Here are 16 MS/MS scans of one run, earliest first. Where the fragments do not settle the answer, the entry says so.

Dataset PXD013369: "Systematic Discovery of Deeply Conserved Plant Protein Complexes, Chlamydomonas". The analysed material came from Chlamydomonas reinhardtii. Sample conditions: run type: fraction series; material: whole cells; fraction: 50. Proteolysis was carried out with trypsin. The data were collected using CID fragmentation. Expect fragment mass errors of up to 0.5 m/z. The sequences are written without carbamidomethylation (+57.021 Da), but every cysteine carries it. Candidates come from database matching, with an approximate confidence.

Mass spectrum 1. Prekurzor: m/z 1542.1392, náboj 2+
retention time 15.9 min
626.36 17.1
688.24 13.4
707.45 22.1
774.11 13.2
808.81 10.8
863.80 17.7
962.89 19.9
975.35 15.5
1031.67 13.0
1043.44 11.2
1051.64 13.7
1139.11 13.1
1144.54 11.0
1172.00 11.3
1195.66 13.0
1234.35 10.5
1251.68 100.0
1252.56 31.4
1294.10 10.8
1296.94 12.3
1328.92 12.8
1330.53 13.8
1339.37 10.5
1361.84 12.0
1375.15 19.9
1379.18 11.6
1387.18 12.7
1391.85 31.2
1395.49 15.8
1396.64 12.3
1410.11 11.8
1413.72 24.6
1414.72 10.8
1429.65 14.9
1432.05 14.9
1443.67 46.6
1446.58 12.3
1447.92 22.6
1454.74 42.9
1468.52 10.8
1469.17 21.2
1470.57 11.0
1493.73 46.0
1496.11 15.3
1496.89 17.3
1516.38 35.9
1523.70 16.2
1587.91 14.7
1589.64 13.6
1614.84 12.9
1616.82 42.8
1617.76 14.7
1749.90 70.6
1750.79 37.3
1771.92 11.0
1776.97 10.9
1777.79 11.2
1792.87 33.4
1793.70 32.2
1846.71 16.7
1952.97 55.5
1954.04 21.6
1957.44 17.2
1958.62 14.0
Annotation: no assignments
What it could be: none found

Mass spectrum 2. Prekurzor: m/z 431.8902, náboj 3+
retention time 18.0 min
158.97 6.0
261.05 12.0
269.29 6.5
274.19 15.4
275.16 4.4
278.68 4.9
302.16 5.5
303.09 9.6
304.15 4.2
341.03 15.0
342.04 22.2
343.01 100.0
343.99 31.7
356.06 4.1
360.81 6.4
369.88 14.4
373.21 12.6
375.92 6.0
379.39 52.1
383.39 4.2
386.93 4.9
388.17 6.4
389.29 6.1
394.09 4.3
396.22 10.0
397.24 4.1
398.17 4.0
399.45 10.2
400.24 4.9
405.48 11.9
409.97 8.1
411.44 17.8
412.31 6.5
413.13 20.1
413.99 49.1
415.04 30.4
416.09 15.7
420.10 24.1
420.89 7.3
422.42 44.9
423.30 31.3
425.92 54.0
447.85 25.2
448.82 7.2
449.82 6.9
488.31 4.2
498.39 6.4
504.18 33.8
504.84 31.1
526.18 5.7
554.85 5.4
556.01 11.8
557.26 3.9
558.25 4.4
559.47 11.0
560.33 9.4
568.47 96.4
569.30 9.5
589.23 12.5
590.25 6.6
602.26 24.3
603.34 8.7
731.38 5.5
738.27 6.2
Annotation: y4 526.18 | y6 +PD 738.27 | y6²⁺ 369.88 | y7²⁺ +R 447.85 | y8²⁺ +L 504.18 | y9²⁺ +Q 568.47 | y9³⁺ 379.39 | y10³⁺ +T 413.13 | b2 +GT 158.97 | b5²⁺ +QLR 278.68 | y9-H2O²⁺ 559.47 | prec-H2O³⁺ 425.92
What it could be:
* GTQLRPDTSYR [0.65]

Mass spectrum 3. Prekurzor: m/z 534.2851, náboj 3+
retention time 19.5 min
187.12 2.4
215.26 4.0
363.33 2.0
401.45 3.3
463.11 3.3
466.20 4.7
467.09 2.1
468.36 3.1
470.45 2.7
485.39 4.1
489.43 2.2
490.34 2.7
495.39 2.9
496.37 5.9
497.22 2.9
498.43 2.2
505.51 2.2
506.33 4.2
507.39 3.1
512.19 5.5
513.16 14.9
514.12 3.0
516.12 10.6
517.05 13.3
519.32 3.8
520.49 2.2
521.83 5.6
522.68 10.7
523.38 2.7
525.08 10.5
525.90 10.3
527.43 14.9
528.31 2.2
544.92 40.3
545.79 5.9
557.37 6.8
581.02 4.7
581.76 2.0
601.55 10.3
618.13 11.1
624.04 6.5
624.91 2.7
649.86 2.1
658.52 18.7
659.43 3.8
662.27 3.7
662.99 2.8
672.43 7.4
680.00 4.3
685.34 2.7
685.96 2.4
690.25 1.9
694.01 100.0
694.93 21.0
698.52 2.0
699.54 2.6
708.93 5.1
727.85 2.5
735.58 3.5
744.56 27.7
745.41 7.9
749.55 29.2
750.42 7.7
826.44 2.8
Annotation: y9²⁺ 516.12 | y10²⁺ +G 544.92 | y11²⁺ +L 601.55 | y12²⁺ +N 658.52 | y13²⁺ +A 694.01 | y14²⁺ +T 744.56 | b5 513.16 | a2 187.12 | b5+i 514.12
What it could be:
* LTANLGTETSGQRPR [0.99]
Calculated mass: 1599.8329 Da; Intensity explained: 44%; Order not shown by the fragments: T7-R15

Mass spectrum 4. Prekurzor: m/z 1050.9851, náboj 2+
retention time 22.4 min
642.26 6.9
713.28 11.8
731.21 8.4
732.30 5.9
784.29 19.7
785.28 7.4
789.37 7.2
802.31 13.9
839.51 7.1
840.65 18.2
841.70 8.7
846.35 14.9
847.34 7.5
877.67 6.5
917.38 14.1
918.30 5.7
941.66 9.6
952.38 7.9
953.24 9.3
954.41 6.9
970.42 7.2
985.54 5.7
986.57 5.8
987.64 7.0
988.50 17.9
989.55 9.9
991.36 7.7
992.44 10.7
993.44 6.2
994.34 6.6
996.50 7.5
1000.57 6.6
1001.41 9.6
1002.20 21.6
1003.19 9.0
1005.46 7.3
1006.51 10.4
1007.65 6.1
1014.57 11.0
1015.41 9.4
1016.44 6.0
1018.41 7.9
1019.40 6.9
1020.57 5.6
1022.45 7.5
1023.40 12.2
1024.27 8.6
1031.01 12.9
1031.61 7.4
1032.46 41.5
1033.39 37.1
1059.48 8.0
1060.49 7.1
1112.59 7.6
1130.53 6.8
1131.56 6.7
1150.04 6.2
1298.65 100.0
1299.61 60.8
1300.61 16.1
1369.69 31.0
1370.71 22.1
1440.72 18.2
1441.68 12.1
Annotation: y6 731.21 | y7 +A 802.31 | y8 +D 917.38 | y9 +D 1032.46 | b6 784.29 | b7 +W 970.42 | y5-H2O 642.26 | y6-H2O 713.28 | b7-H2O 952.38 | b7-NH3 953.24 | y8+i 918.30 | b7-NH3+i 954.41
What it could be:
* [Gln->pyro-Glu]-QGSWRWWVDDAAAVWER [0.90]
Calculated mass: 2099.9602 Da; Intensity explained: 18%; Order not shown by the fragments: Q1-W6, A12-R17

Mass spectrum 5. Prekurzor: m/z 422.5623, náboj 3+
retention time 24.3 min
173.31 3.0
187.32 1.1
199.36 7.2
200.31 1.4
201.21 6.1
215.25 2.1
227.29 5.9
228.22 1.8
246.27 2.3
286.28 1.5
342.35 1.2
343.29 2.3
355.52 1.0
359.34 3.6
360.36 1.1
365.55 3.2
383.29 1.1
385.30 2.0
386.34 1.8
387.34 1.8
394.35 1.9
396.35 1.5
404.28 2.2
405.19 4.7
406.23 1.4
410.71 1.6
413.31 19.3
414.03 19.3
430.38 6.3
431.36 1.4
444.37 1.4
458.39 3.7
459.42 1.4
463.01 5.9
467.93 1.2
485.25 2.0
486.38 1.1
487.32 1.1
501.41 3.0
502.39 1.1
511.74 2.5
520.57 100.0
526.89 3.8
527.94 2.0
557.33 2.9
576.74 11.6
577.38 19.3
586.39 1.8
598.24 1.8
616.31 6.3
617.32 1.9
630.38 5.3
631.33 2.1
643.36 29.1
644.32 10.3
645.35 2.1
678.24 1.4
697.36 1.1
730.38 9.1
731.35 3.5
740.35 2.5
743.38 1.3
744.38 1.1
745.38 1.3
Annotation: y8²⁺ 463.01 | y9²⁺ +D 520.57 | y10²⁺ +L 576.74 | b2 +IL 227.29 | y7²⁺ or a4 413.31
What it could be:
* ILDVDKYNASK [0.35]

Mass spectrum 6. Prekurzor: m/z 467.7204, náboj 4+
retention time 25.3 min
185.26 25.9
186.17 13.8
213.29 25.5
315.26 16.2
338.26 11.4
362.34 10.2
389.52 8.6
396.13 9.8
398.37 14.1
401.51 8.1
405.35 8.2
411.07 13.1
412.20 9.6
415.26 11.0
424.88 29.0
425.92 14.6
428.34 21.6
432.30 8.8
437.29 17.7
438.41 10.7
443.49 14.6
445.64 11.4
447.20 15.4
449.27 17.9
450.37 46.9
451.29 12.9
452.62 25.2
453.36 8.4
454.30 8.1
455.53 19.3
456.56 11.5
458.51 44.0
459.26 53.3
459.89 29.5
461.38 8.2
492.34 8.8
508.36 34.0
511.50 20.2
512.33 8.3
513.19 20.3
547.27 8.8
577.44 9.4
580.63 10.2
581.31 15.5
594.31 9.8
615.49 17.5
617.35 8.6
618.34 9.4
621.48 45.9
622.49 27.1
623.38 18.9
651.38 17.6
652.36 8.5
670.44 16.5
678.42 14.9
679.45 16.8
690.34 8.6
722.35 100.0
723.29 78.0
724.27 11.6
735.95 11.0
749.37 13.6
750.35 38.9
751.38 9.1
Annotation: y4 398.37 | y8²⁺ 443.49 | y12²⁺ 678.42 | b4 513.19 | b8²⁺ 492.34 | b11²⁺ +CTI 679.45 | b12²⁺ +L 735.95
What it could be:
* HMDELGYHCTILHGGK [0.45]

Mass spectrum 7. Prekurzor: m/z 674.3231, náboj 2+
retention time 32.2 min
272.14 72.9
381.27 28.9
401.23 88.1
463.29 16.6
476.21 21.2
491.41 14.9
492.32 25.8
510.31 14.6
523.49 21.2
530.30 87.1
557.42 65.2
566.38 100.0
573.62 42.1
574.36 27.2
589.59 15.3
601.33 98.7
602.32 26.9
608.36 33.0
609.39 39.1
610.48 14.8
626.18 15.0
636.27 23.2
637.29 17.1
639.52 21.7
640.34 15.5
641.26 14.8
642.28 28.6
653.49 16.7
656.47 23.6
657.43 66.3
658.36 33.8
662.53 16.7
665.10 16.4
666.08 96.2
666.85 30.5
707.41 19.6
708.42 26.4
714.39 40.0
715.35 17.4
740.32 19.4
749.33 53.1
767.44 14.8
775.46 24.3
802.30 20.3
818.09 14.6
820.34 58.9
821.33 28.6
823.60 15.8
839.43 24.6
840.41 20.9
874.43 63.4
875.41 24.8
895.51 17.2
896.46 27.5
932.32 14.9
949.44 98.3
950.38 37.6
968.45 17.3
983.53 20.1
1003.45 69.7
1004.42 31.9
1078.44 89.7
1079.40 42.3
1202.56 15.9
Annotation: no assignments
What it could be: no confident match

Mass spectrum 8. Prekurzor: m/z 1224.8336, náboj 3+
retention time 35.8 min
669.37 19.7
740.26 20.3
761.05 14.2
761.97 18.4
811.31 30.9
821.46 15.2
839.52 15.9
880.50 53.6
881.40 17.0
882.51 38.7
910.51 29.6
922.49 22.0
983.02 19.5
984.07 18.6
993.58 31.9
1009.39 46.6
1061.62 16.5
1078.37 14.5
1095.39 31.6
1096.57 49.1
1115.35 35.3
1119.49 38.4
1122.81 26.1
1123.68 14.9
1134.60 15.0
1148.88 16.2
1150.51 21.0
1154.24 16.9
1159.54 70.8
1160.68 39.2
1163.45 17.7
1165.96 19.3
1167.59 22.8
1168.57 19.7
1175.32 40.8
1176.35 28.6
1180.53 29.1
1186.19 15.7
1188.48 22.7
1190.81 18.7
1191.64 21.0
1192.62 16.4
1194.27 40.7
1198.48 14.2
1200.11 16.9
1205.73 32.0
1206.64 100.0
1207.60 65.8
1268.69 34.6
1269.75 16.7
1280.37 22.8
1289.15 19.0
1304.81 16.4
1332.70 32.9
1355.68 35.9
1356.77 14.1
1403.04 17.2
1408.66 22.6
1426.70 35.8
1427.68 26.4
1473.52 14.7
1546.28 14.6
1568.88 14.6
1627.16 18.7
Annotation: y9 821.46 | y10 +T 922.49 | y11 +S 1009.39 | y12 +S 1096.57 | y13 +A 1167.59 | y14 +T 1268.69 | y15 +S 1355.68 | y16 +A 1426.70 | b21²⁺ 1159.54 | b24²⁺ +STA 1289.15 | b25²⁺ +S 1332.70 | y16-H2O 1408.66 | b30-H2O²⁺ 1546.28 | b21-H2O²⁺ or y13-NH3 1150.51 | y13+i 1168.57 | y14+i 1269.75 | y15+i 1356.77 | y16+i 1427.68
What it could be:
* RPPDEEEDSDEEDDDDSASIASTASSTASVDSSGAK [0.90]
Calculated mass: 3671.4838 Da; Intensity explained: 30%; Order not shown by the fragments: R1-I20, A28-K36

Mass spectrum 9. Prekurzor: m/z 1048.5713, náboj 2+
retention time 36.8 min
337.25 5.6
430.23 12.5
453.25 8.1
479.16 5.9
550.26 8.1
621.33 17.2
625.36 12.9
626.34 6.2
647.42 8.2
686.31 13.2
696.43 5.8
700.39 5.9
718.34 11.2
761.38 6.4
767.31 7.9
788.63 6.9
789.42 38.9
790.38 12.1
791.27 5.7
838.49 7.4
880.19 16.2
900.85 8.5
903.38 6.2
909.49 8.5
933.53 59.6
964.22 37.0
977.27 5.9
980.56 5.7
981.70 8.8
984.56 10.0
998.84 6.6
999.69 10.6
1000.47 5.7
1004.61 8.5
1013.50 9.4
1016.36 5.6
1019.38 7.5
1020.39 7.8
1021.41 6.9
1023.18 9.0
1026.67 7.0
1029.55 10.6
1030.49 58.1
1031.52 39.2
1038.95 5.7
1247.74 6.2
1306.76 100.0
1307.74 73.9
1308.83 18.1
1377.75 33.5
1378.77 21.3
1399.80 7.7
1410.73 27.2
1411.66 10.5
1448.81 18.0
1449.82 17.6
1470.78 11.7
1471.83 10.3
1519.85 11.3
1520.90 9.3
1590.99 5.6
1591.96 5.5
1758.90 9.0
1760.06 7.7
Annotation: y6 838.49 | y7 +A 909.49 | y11 1306.76 | y12 +A 1377.75 | y13 +A 1448.81 | y14 +A 1519.85 | y18²⁺ 984.56 | b8 790.38 | b9 +L 903.38 | b11-H2O 1013.50 | a3 337.25 | b8+i 791.27 | y11+i 1307.74 | y12+i 1378.77 | y13+i 1449.82 | y14+i 1520.90
What it could be:
* QHVPDAAALAGRAHWRLAR [0.95]
Calculated mass: 2095.1300 Da; Intensity explained: 36%; Order not shown by the fragments: H2-D5, A10-R12, H14-R19

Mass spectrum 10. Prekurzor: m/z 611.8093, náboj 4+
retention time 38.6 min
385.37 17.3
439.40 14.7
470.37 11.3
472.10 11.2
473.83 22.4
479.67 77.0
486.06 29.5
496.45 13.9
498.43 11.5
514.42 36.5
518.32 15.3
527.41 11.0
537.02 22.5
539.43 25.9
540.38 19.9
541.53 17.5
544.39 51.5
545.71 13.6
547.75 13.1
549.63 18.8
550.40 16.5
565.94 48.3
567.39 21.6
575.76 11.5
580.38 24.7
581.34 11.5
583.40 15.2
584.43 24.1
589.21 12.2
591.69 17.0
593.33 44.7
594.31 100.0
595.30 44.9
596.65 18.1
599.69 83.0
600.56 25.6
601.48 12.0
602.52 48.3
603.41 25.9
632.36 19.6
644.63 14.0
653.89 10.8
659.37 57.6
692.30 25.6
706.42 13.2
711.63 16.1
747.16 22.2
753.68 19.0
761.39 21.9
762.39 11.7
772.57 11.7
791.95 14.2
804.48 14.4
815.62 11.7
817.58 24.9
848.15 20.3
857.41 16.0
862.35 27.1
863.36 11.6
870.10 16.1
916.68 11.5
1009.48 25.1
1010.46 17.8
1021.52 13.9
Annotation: y3 +PLR 385.37 | y4 +E 514.42 | y12³⁺ 479.67 | y14²⁺ +GD 804.48 | y15²⁺ +M 870.10 | b5 470.37 | b7 +HV 706.42 | b10 +MGD 1009.48 | b16²⁺ 848.15 | b16³⁺ 565.94 | b17²⁺ +H 916.68 | b10+i 1010.46
What it could be:
* AGELVHVMGDTHVYANHVEPLR [0.90]
Calculated mass: 2443.2067 Da; Intensity explained: 20%; Order not shown by the fragments: A1-V5, H6-V7, G9-D10, T11-N16, P20-R22

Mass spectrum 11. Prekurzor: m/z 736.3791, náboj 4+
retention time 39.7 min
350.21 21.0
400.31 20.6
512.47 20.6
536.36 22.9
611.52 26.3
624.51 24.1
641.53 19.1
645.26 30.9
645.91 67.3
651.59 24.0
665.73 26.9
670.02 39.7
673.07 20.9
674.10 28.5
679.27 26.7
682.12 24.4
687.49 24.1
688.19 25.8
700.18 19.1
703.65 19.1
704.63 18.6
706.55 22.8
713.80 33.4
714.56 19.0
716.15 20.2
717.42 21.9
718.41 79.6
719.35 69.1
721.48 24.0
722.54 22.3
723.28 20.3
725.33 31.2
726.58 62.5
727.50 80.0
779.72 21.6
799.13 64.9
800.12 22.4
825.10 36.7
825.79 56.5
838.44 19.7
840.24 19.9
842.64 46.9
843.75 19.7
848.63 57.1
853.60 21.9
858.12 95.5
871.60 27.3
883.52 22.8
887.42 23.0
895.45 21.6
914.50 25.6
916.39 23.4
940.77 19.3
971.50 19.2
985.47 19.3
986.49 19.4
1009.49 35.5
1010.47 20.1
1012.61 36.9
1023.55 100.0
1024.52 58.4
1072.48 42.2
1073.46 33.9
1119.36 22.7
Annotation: y7 883.52 | y8 +E 1012.61 | y11²⁺ +NHV 682.12 | y12²⁺ +A 717.42 | y13²⁺ +Y 799.13 | y14²⁺ +V 848.63 | y19²⁺ 1119.36 | y20³⁺ +V 779.72 | y21³⁺ +H 825.10 | y22³⁺ +V 858.12 | b7 706.55 | b10 +MGD 1009.49 | b12²⁺ +TH 624.51 | b13²⁺ +V 674.10 | b17²⁺ 916.39 | b10+i 1010.47
What it could be:
* AGELVHVMGDTHVYANHVEPLREQLK [0.98]
Calculated mass: 2941.4869 Da; Intensity explained: 26%; Order not shown by the fragments: A1-L4, M8-D10, T11-H12, N16-H17, P20-K26

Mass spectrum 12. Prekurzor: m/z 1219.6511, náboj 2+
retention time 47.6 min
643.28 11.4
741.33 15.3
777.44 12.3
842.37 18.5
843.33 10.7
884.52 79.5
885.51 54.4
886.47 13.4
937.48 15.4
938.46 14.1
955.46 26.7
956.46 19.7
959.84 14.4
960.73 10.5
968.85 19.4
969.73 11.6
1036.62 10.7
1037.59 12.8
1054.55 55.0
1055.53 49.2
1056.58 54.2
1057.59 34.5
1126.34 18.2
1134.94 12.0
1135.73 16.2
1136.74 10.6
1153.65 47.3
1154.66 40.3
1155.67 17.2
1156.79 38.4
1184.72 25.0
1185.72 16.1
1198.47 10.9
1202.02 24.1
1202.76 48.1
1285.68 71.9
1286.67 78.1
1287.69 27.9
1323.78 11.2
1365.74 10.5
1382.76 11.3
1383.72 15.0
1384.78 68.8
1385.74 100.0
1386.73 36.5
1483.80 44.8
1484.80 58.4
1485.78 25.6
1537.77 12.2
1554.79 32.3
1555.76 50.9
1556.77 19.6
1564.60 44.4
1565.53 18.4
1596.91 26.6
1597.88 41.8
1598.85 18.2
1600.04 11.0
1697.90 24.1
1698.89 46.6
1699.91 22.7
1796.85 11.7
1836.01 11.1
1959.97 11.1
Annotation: no assignments
What it could be: not identified

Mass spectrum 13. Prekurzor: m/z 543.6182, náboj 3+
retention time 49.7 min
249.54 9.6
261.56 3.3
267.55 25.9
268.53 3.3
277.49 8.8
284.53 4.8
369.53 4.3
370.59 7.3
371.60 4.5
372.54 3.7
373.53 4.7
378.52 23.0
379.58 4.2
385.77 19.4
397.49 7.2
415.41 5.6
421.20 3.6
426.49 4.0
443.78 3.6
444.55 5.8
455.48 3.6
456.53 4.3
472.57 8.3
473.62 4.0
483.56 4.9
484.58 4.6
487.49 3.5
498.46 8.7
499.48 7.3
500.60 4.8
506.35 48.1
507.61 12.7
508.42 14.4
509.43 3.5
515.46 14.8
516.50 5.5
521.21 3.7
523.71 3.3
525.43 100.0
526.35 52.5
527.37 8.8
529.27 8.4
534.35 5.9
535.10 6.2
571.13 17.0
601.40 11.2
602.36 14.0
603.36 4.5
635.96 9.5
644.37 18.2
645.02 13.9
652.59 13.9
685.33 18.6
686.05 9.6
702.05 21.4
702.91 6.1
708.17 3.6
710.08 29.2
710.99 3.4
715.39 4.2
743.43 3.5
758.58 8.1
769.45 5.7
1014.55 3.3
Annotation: no assignments
What it could be: no peptide assigned

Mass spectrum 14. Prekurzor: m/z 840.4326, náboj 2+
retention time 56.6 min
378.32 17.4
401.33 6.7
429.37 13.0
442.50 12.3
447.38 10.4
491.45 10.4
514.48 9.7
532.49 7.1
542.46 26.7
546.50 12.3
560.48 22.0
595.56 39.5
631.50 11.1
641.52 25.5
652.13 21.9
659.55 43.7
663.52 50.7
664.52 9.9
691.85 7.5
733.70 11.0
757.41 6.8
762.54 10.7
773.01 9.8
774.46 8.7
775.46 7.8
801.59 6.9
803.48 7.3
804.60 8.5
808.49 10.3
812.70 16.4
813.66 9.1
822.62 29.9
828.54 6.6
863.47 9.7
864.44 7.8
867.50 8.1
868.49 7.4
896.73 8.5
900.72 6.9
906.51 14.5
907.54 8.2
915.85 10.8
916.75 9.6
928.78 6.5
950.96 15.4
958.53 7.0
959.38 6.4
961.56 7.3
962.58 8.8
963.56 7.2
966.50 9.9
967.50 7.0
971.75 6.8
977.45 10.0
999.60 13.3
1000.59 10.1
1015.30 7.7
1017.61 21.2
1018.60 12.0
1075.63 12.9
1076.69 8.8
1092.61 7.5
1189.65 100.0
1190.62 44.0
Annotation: y5 663.52 | y6 +V 762.54 | y8 +GS 906.51 | y9 +W 1092.61 | y10 +P 1189.65 | y10²⁺ 595.56 | y11²⁺ +L 652.13 | y12²⁺ +Y 733.70 | b3 +TLY 378.32 | b4 +L 491.45 | b6 +PW 774.46 | b9 +GSV 1017.61 | y3-H2O 401.33 | y9-NH3 1075.63 | b9-H2O 999.60 | a5 560.48 | a7 803.48 | y5+i 664.52 | y8+i 907.54 | b9-H2O+i 1000.59 | b9+i 1018.60 | y9-NH3+i 1076.69 | y10+i 1190.62
What it could be:
* TLYLPWGSVPM[Oxidation]FPR [0.90]
Calculated mass: 1678.8541 Da; Intensity explained: 50%; Order not shown by the fragments: T1-L2, G7-S8, P10-R14

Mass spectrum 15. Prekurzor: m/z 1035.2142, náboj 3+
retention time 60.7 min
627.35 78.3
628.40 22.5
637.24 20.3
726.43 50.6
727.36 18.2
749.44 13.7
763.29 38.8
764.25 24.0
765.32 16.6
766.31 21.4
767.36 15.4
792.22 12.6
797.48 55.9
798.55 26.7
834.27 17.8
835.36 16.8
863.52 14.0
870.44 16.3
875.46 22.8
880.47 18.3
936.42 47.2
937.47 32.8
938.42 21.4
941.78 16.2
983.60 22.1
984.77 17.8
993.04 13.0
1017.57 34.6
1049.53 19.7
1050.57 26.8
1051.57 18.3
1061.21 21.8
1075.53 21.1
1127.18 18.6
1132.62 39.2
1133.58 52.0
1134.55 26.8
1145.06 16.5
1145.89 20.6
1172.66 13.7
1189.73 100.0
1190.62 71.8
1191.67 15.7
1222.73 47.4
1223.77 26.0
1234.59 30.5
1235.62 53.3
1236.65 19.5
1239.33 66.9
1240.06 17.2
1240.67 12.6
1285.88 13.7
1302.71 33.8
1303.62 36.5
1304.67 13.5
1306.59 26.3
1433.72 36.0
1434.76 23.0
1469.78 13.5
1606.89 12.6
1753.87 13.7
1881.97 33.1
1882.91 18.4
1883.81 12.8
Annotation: y5 627.35 | y6 +V 726.43 | y7 +A 797.48 | y9 +SV 983.60 | y12 +PAA 1222.73 | y15²⁺ +FGA 749.44 | b15 1606.89 | b16 +F 1753.87 | b18 +GA 1881.97 | b18²⁺ 941.78 | b21²⁺ +PAA 1061.21 | b24²⁺ +SVA 1189.73 | b25²⁺ +V 1239.33 | b23-H2O²⁺ 1145.06 | y5+i 628.40 | y6+i 727.36 | y7+i 798.55 | y12+i 1223.77 | b18+i 1882.91
What it could be:
* SVVQSSFGQMNLQSIFGAPAASVAVPIELR [0.90]
Calculated mass: 3102.6172 Da; Intensity explained: 37%; Order not shown by the fragments: S1-I15, G17-A18, P19-A21, S22-V23, P26-R30

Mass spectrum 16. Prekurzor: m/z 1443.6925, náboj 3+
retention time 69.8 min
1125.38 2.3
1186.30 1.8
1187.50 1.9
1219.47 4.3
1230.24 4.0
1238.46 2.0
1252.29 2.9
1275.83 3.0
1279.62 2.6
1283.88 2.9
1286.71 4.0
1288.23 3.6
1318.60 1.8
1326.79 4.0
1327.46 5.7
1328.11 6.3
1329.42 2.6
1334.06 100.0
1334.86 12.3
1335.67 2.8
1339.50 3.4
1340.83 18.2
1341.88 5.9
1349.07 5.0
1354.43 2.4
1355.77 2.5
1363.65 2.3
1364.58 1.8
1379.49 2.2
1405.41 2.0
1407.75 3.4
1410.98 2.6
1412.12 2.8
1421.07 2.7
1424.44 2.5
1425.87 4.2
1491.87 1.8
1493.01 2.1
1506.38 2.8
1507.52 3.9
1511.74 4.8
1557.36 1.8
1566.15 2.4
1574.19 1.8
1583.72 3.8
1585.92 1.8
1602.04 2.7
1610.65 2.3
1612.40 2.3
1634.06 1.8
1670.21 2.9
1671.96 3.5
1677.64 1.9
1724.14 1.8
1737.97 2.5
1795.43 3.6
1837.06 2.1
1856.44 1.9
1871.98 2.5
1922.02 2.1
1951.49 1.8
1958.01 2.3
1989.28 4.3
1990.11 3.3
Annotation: no assignments
What it could be: no reliable match